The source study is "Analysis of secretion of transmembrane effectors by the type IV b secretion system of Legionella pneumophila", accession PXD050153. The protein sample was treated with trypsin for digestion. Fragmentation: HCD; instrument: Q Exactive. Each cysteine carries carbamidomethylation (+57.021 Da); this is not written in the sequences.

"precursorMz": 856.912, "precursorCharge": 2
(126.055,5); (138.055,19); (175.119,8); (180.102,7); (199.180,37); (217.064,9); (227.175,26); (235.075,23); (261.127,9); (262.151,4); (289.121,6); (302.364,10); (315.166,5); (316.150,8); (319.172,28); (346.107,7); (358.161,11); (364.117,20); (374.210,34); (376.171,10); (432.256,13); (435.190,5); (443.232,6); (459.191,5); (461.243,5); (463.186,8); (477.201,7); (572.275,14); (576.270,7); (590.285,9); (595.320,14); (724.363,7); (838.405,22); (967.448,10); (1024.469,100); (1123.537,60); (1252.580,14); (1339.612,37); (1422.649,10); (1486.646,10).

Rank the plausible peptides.
IIM[+15.9949]SEVGENEYLGSR
Confidence: very strong

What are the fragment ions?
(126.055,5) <none>; (138.055,19) <none>; (175.119,8) <y1>; (180.102,7) <none>; (199.180,37) <a2>; (217.064,9) <int M[+15.9949]S-H2O>; (227.175,26) <b2>; (235.075,23) <int M[+15.9949]S>; (261.127,9) <int IM[+15.9949]>; (262.151,4) <y2>; (289.121,6) <none>; (302.364,10) <none>; (315.166,5) <none>; (316.150,8) <int SEV>; (319.172,28) <y3>; (346.107,7) <int M[+15.9949]SE-H2O>; (358.161,11) <none>; (364.117,20) <int M[+15.9949]SE>; (374.210,34) <b3>; (376.171,10) <none>; (432.256,13) <y4>; (435.190,5) <none>; (443.232,6) <b4-H2O>; (459.191,5) <none>; (461.243,5) <b4>; (463.186,8) <int M[+15.9949]SEV>; (477.201,7) <int IM[+15.9949]SE>; (572.275,14) <b5-H2O>; (576.270,7) <none>; (590.285,9) <b5>; (595.320,14) <y5>; (724.363,7) <y6>; (838.405,22) <y7>; (967.448,10) <y8>; (1024.469,100) <y9>; (1123.537,60) <y10>; (1252.580,14) <y11>; (1339.612,37) <y12>; (1422.649,10) <y13-CH4SO>; (1486.646,10) <y13>.

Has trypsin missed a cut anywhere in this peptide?
There are none.